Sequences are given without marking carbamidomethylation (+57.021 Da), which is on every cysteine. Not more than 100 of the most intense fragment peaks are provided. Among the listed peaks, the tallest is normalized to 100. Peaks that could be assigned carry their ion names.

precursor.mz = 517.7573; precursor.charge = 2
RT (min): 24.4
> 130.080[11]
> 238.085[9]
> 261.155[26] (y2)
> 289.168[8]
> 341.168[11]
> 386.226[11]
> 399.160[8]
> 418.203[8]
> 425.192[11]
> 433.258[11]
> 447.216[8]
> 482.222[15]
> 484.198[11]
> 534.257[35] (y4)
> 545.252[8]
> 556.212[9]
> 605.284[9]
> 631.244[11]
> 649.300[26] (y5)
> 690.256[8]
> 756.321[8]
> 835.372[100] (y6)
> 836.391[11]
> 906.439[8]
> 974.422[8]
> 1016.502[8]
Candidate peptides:
1. AKWDSWNK | secure
Chemical formula: C48H67N13O13; Calculated monoisotopic mass: 1033.4981 Da; Explained intensity: 48%; Bonds covered: 4 of 7; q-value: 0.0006; Observed mass: 1033.500 Da; Residues whose order the peaks leave open: A1-K2, S5-W6, N7-K8

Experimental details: The sample comes from Mus musculus. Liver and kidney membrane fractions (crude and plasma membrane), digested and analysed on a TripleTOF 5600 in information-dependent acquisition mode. Experimental condition: material: kidney. The proteins had been digested by trypsin. Mass spectrometer used: TripleTOF 5600.